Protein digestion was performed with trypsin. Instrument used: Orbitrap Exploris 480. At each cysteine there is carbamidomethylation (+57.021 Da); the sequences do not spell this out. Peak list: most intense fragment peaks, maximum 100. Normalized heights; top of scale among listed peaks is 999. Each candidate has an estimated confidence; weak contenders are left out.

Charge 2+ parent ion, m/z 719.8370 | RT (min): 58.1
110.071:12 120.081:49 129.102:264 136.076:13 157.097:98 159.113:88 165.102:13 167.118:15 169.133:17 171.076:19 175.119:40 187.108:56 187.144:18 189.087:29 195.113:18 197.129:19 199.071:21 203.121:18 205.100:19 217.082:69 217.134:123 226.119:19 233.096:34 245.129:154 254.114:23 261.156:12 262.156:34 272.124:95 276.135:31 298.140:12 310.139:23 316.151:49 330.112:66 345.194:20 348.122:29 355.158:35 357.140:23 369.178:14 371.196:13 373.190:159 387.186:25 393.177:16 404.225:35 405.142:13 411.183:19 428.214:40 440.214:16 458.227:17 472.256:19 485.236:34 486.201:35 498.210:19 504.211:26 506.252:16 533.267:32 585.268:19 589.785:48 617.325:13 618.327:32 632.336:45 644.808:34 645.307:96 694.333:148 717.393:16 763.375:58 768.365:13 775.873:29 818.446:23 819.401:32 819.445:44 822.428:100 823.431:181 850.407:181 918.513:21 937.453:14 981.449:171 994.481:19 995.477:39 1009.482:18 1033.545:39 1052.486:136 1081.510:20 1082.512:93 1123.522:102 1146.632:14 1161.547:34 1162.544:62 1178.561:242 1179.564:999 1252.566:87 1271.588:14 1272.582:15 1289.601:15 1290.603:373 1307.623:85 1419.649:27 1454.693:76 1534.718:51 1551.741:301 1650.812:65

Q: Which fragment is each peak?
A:
- y1, 175.119
- y4, 404.225
- y5, 533.267
- y6, 632.336
- y7, 763.375
- y8, 850.407
- y9, 981.449
- y10, 1052.486
- y11, 1123.522
- y12, 1252.566
- b2, 187.108
- b3, 316.151
- b4, 387.186
- b5, 458.227
- y7-H2O^2+, 373.190
- b3-H2O, 298.140
- b4-H2O, 369.178
- b5-H2O, 440.214
- a2, 159.113
- int(EAA-H2O), 254.114
- int(EAA), 272.124

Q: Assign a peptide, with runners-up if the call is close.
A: {"SVEAAMSMVEGTAR": 0.99}

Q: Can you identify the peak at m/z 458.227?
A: The m/z 458.227 peak is b5, meaning the first 5 residues (SVEAA), charge 1+.

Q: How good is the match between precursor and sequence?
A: From the calculated m/z, 719.8369, an error of +0.2 ppm follows.

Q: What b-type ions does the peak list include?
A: b2, b3, b4 and b5.

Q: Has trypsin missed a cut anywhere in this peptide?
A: None.